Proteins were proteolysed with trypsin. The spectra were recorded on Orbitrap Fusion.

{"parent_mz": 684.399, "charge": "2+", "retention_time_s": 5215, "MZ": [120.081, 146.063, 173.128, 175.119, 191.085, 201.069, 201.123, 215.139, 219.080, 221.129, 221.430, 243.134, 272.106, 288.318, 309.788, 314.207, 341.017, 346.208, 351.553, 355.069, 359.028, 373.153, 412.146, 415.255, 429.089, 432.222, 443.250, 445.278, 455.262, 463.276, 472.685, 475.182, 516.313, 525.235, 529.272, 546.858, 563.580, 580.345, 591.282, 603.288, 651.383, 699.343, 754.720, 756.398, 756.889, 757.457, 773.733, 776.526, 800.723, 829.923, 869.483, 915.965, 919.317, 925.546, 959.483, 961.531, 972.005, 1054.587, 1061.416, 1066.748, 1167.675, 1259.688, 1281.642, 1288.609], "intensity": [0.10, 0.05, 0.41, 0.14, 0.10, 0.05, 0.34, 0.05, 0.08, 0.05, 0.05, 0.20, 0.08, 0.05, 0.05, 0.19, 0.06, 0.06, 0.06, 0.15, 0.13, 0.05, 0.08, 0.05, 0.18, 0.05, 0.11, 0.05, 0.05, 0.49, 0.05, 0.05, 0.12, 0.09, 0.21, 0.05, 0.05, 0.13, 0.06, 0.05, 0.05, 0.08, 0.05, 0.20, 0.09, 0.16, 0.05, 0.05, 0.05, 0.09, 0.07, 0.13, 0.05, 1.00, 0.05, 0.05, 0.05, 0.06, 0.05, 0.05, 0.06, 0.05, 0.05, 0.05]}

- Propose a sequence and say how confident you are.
  #1 SILEPAGALAVAGAK: 0.99

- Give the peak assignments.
  173.128 = a(2) | 201.123 = b(2) | 215.139 = internal-LE-CO | 243.134 = internal-LE | 314.207 = b(3) | 346.208 = y(4) | 415.255 = a(4) | 443.250 = b(4) | 445.278 = y(5) | 463.276 = y(11)^2 | 516.313 = y(6) | 757.457 = y(9) | 925.546 = y(11) | 1054.587 = y(12) | 1167.675 = y(13)
Another precursor seems to contribute: QGEDVHATAASLLNLPAGER (3+), giving 175.119 = y(1) | 432.222 = y(4) | 529.272 = y(5) | 756.398 = y(7) | 869.483 = y(8)